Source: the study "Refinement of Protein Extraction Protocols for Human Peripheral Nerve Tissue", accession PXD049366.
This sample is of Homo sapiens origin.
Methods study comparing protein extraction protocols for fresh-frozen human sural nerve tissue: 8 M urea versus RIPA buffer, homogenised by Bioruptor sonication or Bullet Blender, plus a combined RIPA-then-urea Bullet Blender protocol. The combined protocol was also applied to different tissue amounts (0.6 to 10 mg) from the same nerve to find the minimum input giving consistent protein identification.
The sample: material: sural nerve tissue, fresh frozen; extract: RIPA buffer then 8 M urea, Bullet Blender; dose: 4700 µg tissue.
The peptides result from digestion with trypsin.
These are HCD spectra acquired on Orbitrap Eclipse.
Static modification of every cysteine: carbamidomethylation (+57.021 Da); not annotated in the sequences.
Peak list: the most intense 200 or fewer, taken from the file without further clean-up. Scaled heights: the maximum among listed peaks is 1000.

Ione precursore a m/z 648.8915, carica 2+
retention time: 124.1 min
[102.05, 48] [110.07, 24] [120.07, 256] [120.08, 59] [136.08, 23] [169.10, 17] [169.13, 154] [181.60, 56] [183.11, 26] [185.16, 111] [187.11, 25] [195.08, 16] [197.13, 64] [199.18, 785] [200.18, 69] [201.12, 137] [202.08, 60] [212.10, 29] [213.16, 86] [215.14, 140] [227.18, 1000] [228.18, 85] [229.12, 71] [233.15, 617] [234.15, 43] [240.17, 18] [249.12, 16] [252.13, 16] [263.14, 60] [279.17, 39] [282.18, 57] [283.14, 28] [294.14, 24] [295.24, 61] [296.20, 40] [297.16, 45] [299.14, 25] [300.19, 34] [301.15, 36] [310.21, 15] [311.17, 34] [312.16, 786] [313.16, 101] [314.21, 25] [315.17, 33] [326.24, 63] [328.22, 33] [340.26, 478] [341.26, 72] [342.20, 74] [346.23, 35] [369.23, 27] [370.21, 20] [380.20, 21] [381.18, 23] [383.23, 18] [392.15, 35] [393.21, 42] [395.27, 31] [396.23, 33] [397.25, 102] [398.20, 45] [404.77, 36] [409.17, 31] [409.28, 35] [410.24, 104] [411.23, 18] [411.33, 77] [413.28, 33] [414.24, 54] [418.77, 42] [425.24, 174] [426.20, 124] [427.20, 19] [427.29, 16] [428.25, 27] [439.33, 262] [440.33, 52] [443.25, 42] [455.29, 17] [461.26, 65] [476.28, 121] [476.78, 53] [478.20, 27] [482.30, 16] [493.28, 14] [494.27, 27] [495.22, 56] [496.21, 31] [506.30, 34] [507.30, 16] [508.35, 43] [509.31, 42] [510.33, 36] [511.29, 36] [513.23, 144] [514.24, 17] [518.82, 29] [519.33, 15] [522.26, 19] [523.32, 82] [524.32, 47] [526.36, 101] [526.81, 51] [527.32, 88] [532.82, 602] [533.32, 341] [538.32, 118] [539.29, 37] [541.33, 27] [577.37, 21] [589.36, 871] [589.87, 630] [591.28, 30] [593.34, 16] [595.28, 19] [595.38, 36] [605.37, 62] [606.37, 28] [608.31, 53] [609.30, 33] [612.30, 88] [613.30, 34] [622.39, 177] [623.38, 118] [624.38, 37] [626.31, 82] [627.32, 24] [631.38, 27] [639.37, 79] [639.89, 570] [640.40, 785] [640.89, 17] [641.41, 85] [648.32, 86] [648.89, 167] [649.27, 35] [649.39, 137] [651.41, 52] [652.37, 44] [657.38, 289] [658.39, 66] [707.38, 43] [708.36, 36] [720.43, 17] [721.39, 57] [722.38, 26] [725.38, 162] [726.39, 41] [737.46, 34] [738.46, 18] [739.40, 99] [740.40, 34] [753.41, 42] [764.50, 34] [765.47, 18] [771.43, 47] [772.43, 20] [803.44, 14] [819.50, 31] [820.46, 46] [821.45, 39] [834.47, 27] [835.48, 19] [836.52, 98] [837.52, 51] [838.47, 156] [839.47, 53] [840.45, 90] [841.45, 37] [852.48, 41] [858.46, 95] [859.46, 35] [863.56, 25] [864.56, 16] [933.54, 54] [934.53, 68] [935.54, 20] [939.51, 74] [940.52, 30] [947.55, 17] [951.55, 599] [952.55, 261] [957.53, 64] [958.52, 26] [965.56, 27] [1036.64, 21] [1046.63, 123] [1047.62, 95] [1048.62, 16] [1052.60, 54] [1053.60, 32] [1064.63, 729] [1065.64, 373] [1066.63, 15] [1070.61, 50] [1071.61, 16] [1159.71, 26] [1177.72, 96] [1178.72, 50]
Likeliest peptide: LLIVSNPVDILT [more likely than not]; or LIIVSNPVDILT [less likely]
The sequence fits with Ile and with Leu.
Neutral mass: 1295.768 Da
Explained peaks (best match): 102.05 [y(1)-H2O] | 120.07 [y(1)] | 169.10 [int(VS-H2O)] | 169.13 [int(PV-CO)] | 185.16 [int(IV-CO)] | 187.11 [int(VS)] | 197.13 [int(PV)] | 199.18 [a(2)] | 200.18 [a(2)+i] | 201.12 [int(DI-CO)] | 202.08 [int(SN)] | 212.10 [int(NP)] | 213.16 [int(IV)] | 215.14 [y(2)-H2O] | 227.18 [b(2)] | 228.18 [b(2)+i] | 229.12 [int(DI)] | 233.15 [y(2)] | 234.15 [y(2)+i] | 282.18 [int(IVS-H2O)] | 283.14 [int(VSN-H2O)] | 299.14 [int(SNP)] | 300.19 [int(IVS)] | 301.15 [int(VSN)] | 311.17 [int(NPV)] | 312.16 [int(PVD)] | 313.16 [int(PVD)+i] | 326.24 [int(LIV)] | 328.22 [y(3)-H2O] | 340.26 [b(3)] | 341.26 [b(3)+i] | 342.20 [int(DIL)] | 346.23 [y(3)] | 398.20 [int(VSNP)] | 411.33 [a(4)] | 413.28 [int(LIVS)] | 414.24 [int(IVSN)] | 425.24 [int(PVDI)] | 426.20 [int(NPVD)] | 439.33 [b(4)] | 440.33 [b(4)+i] | 443.25 [y(4)-H2O] | 461.26 [y(4)] | 508.35 [b(5)-H2O] | 526.36 [b(5)] | 538.32 [int(PVDIL)] | 622.39 [b(6)-H2O] | 639.37 [y(6)-H2O] | 639.89 [parent-H2O(2+)] | 640.40 [parent-H2O(2+)+i] | 648.89 [parent(2+)] | 649.39 [parent(2+)+i] | 657.38 [y(6)] | 658.39 [y(6)+i] | 720.43 [b(7)-NH3] | 737.46 [b(7)] | 738.46 [b(7)+i] | 753.41 [y(7)-H2O] | 771.43 [y(7)] | 772.43 [y(7)+i] | 819.50 [b(8)-NH3] | 836.52 [b(8)] | 837.52 [b(8)+i] | 840.45 [y(8)-H2O] | 841.45 [y(8)-H2O+i] | 858.46 [y(8)] | 859.46 [y(8)+i] | 933.54 [b(9)-H2O] | 934.53 [b(9)-NH3] | 935.54 [b(9)-NH3+i] | 939.51 [y(9)-H2O] | 940.52 [y(9)-H2O+i] | 951.55 [b(9)] | 952.55 [b(9)+i] | 957.53 [y(9)] | 958.52 [y(9)+i] | 1036.64 [a(10)] | 1046.63 [b(10)-H2O] | 1047.62 [b(10)-H2O+i] | 1048.62 [b(10)-H2O+2i] | 1052.60 [y(10)-H2O] | 1053.60 [y(10)-H2O+i] | 1064.63 [b(10)] | 1065.64 [b(10)+i] | 1066.63 [b(10)+2i] | 1070.61 [y(10)] | 1071.61 [y(10)+i] | 1159.71 [b(11)-H2O] | 1177.72 [b(11)] | 1178.72 [b(11)+i]